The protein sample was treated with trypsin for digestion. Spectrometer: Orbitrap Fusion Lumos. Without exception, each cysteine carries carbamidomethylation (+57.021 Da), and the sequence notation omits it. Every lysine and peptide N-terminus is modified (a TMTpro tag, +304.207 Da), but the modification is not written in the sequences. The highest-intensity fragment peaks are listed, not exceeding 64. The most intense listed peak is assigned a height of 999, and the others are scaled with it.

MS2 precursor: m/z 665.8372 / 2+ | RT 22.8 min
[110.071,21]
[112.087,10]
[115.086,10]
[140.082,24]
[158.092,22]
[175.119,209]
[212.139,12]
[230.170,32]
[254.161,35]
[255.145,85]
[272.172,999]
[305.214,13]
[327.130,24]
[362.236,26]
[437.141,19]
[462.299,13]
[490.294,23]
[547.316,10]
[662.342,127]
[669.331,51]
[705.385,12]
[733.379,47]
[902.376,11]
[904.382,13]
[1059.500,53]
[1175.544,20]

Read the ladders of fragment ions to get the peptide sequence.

With a charge of 2+, the precursor at m/z 665.8372 amounts to 1329.660 Da as a neutral molecule.

The y series is read from the C-terminus and starts from water plus a proton (19.018):
y1 175.119: +156.101 = R
y2 272.172: +97.053 = P
y 669.331: +397.159 = unidentified residues
Gap from the last y ion to MH+: 661.34 = unidentified residues

b-ion ladder, read starting at the N-terminus, from a single proton (1.007):
b1 362.236: +361.229 = G with the terminal +304.21
b2 490.294: +128.058 = Q
b3 547.316: +57.022 = G
b4 662.342: +115.026 = D
b5 733.379: +71.037 = A
b 1059.500: +326.121 = perhaps Y + Y
What is left from the last b ion to MH+ less water: 253.16 = a gap that could be P + R

These steps get as far as GQGDA[326.121 Da]PR, leaving the gaps open.

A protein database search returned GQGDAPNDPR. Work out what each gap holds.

326.121: PND, 326.123 by calculation
Peptide mass: 1329.660 Da (calculated).

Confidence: 99%
Fragment ions: imm(R-NH3) = 112.087, y1-NH3 = 158.092, y1 = 175.119, y2-H2O = 254.161, y2-NH3 = 255.145, y2 = 272.172, intact tag = 305.214, int. PND = 327.130, b1 = 362.236, a2 = 462.299, b2 = 490.294, b3 = 547.316, b4 = 662.342, y6 = 669.331, a5 = 705.385, b5 = 733.379, b8 = 1059.500